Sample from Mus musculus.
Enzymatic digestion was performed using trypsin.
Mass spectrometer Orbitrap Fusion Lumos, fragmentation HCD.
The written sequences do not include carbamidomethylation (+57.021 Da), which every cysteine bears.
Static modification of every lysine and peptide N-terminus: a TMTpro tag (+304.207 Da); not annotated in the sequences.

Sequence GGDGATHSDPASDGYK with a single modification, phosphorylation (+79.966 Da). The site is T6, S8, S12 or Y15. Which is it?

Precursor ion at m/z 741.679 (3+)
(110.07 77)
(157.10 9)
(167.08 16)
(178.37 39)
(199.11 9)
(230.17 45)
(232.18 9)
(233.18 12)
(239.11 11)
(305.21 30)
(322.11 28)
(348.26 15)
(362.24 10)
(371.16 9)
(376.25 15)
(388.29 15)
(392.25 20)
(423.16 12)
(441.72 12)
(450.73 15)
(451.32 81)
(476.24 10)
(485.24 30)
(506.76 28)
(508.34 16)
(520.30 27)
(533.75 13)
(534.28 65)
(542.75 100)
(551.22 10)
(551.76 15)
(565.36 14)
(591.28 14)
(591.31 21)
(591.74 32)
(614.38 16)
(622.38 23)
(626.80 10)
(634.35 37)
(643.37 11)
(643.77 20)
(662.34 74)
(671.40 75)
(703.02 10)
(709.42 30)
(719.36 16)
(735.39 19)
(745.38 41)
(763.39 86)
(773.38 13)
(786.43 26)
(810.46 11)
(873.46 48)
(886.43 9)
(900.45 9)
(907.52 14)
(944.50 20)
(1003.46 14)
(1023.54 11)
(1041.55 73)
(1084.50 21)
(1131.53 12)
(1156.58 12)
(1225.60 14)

Site assignment: S8 (GGDGATHS[+79.9663]DPASDGYK). Putting the modification on S8 matches b7^2+ at 450.73, b6 at 763.39 and b7 at 900.45; putting it on T6 does not. Placement on S8 fits b9^2+ at 591.74, y5 at 873.46 and y7 at 1041.55; placement on S12 does not. y3 at 671.40, y5 at 873.46 and y7 at 1041.55 can be matched with the modification on S8, but not with it on Y15.

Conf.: confident
Assigned peaks: 451.32 is y1 | 614.38 is y2 | 671.40 is y3 | 786.43 is y4 | 873.46 is y5 | 944.50 is y6 | 1041.55 is y7 | 1156.58 is y8 | 362.24 is b1 | 534.28 is b3 | 591.31 is b4 | 662.34 is b5 | 763.39 is b6 | 900.45 is b7 | 450.73 is b7^2+ | 591.74 is b9^2+ | 1023.54 is y7-H2O | 1225.60 is y9-H3PO4 | 745.38 is b6-H2O | 441.72 is b7-H2O^2+ | 485.24 is b8-H3PO4^2+ | 1084.50 is b9-H3PO4 | 542.75 is b9-H3PO4^2+ | 591.28 is b10-H3PO4^2+ | 626.80 is b11-H3PO4^2+ | 634.35 is a5 | 735.39 is a6 | 239.11 is internal-TH | 371.16 is internal-DPAS | 110.07 is H immonium | 305.21 is whole tag